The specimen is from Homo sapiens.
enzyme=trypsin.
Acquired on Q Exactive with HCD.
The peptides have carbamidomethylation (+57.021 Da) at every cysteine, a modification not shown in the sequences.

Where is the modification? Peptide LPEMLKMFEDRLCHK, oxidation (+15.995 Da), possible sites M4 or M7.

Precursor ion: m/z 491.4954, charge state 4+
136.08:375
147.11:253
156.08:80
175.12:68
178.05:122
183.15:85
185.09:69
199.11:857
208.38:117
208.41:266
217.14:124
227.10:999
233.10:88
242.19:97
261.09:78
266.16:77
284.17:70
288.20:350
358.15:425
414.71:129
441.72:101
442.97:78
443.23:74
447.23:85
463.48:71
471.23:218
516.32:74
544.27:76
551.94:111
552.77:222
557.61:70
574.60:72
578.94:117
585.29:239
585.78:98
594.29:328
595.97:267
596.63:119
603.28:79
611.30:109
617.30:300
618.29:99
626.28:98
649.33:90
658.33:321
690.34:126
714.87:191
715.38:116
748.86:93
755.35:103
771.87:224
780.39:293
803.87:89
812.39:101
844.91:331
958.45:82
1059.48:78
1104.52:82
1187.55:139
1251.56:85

Ion(s) b4+ at 471.23, y9++ at 626.28 and y10++ at 690.34: match for M7, no match for M4. The modification sits at M7, so the peptide is LPEMLKM[Oxidation]FEDRLCHK.

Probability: 0.99
Assigned peaks: y1+ 147.11, y2+ 284.17, y6++ 414.71, y8+ 1104.52, y8++ 552.77, y9+ 1251.56, y9++ 626.28, y10++ 690.34, y12++ 812.39, y14+++ 617.30, b4+ 471.23, y9-CH4SO++ 594.29, y10-CH4SO++ 658.33, y12-CH4SO++ 780.39, a2+ 183.15, a4+ 443.23